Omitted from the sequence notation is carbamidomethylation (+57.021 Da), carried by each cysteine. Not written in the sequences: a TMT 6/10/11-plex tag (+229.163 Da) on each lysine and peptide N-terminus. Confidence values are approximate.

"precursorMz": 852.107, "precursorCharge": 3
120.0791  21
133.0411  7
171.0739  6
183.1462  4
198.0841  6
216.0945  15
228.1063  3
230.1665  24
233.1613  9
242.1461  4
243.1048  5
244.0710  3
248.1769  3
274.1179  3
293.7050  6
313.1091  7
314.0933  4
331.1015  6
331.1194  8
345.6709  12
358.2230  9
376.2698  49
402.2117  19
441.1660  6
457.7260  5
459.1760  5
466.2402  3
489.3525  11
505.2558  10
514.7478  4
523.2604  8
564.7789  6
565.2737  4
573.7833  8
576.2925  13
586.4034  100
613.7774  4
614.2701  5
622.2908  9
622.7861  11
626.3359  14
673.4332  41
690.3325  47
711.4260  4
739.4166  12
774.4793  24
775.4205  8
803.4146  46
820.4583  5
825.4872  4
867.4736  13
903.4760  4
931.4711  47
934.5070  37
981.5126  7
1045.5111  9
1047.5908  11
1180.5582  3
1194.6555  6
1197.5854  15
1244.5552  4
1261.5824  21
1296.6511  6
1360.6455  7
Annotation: 376.2698 y1 +K, 489.3525 y2 +I, 586.4034 y3 +P, 293.7050 y3++, 673.4332 y4 +S, 774.4793 y5 +T, 934.5070 y6 +C, 1047.5908 y7 +I, 1194.6555 y8 +F, 358.2230 b1 +Q, 505.2558 b2 +M(ox), 576.2925 b3 +A, 690.3325 b4 +N, 803.4146 b5 +L, 931.4711 b6 +Q, 1045.5111 b7 +N, 1261.5824 b9 +TD, 1360.6455 b10 +V, 626.3359 b4-CH4SO, 739.4166 b5-CH4SO, 867.4736 b6-CH4SO, 981.5126 b7-CH4SO, 1197.5854 b9-CH4SO, 1244.5552 b9-NH3, 1296.6511 b10-CH4SO, 775.4205 a5, 903.4760 a6, 198.0841 int. NT-H2O, 216.0945 int. NT, 242.1461 int. LQ, 243.1048 int. QN, 274.1179 int. IC, 313.1091 int. NTD-H2O, 331.1194 int. NTD, 459.1760 int. QNTD, 120.0791 imm. F, 133.0411 imm. C(cam), 230.1665 tag ion
Peptide candidates:
1) QM(ox)ANLQNTDVFICTSPIK | near certain, 99%
Mods: oxidation on M2 | Matched intensity: 81% | Cleavages seen: 16 of 17 | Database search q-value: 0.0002 | Precursor neutral mass: 2553.299 Da | Order not fixed by the main ion series: T8-D9

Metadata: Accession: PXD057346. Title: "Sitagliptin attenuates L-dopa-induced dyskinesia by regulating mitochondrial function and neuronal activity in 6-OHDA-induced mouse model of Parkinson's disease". Taxonomy: Mus musculus. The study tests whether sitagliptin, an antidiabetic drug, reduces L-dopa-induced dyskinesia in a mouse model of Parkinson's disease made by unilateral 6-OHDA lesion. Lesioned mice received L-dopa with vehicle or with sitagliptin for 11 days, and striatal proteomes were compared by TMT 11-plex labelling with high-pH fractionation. Sample conditions: run type: fraction series; material: striatum; mixed conditions: vehicle + L-dopa and sitagliptin + L-dopa; fraction: fraction 05. The proteins underwent trypsin digestion. Precursors were fragmented using HCD; instrument: Orbitrap Exploris 240.